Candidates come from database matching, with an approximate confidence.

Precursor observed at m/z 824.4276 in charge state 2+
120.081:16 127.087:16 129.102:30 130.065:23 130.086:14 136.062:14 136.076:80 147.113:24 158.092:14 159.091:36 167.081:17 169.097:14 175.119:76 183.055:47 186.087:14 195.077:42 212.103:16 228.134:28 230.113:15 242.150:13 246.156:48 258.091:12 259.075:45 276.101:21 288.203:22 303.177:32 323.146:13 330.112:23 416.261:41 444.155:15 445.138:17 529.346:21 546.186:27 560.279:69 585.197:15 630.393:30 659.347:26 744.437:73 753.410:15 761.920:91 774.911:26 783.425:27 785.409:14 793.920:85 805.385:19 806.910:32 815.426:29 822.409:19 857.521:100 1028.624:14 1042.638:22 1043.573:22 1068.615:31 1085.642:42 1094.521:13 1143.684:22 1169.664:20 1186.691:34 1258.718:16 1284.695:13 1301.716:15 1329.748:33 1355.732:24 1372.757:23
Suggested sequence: QM[+15.9949]ADTGK[+43.0058]LNTLLQR
Match confidence: fairly high, 90%
PTMs: oxidation on M2 and carbamylation on K7; Chemical formula: C67H118N22O24S; Theoretical neutral mass: 1646.8410 Da; Precursor mass error: -0.2 ppm; Intensity explained: 45%; Source protein: Heterogeneous nuclear ribonucleoprotein U (HNRNPU, Q00839); Residues: 545-558; Residues whose order the peaks leave open: Q1-M2
Peak annotations: 158.092 is y1-NH3 | 175.119 is y1 | 212.103 is b2-CH4SO | 228.134 is internal LN | 242.150 is internal LQ | 258.091 is b2-H2O | 259.075 is b2-NH3 | 276.101 is b2 | 303.177 is y2 | 330.112 is b3-NH3 | 416.261 is y3 | 444.155 is b4-H2O | 445.138 is b4-NH3 | 529.346 is y4 | 546.186 is b5-NH3 | 630.393 is y5 | 744.437 is y6 | 815.426 is precursor-H2O++ | 857.521 is y7 | 1028.624 is y8 | 1068.615 is y9-NH3 | 1085.642 is y9 | 1169.664 is y10-NH3 | 1186.691 is y10 | 1284.695 is y11-NH3 | 1301.716 is y11 | 1355.732 is y12-NH3 | 1372.757 is y12

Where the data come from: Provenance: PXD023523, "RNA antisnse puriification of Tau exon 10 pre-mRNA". The sample comes from Homo sapiens. Recorded for this sample: strain: SH-SY5Y; material: cells; genotype: stably expressing Tau minigene; treatment: Tau minigene pre-mRNA probe pull-down; extract: RNA antisense purification after UV crosslinking. Digestion of the proteins employed trypsin. MS2 spectra: HCD, acquired on Q Exactive HF.